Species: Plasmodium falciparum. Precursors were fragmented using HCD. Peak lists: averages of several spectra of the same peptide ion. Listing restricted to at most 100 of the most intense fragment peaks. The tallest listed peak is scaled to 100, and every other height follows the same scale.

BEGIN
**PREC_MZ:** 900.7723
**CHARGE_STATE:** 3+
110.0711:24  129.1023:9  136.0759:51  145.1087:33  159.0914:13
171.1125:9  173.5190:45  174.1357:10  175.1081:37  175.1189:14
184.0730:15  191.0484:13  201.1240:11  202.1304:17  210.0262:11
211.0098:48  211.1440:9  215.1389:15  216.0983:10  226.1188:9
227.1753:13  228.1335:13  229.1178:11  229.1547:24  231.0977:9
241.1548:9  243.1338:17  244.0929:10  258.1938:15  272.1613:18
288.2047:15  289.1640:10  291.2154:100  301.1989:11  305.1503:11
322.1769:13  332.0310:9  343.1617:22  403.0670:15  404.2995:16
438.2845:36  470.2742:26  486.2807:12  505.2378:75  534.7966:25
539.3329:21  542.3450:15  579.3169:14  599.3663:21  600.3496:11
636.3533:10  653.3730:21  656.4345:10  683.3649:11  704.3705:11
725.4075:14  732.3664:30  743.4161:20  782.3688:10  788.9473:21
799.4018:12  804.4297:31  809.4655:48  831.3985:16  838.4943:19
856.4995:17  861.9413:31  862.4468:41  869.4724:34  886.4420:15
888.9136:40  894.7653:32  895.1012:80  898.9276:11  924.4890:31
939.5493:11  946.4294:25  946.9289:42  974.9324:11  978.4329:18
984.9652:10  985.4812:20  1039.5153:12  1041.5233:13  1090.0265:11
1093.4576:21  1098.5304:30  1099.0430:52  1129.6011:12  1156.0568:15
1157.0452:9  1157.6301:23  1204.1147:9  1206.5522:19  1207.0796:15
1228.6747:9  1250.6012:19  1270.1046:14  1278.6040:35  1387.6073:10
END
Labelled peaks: {"291.2154": "y1", "438.2845": "y2", "539.3329": "y3", "653.3730": "y4", "809.4655": "y6", "924.4890": "y7", "1039.5153": "y8", "683.3649": "y11++", "804.4297": "y13++", "861.9413": "y14++", "984.9652": "y16++", "1041.5233": "y17++", "1098.5304": "y18++", "1156.0568": "y19++", "202.1304": "b1", "289.1640": "b2", "505.2378": "b4", "732.3664": "b6", "978.4329": "b8", "1093.4576": "b9", "1206.5522": "b10", "831.3985": "b14++", "888.9136": "b15++", "946.4294": "b16++", "974.9324": "b17++", "636.3533": "y4-NH3", "1090.0265": "y18-NH3++", "174.1357": "a1", "704.3705": "a6", "894.7653": "parent-H2O+++", "895.1012": "parent-NH3+++", "343.1617": "int DNL", "470.2742": "int IERA", "145.1087": "cleaved tag", "862.4468": "y14++ isotope", "946.9289": "b16++ isotope", "985.4812": "y16++ isotope", "1099.0430": "y18++ isotope"}
ID: (+144.10)-GSTDNLMDDIERAVDDGVNTFK(+144.10), probability 99%
PTMs: an iTRAQ 4-plex tag on the N-terminus and an iTRAQ 4-plex tag on K22
Monoisotopic mass: 2699.2952 Da
Intensity explained: 51%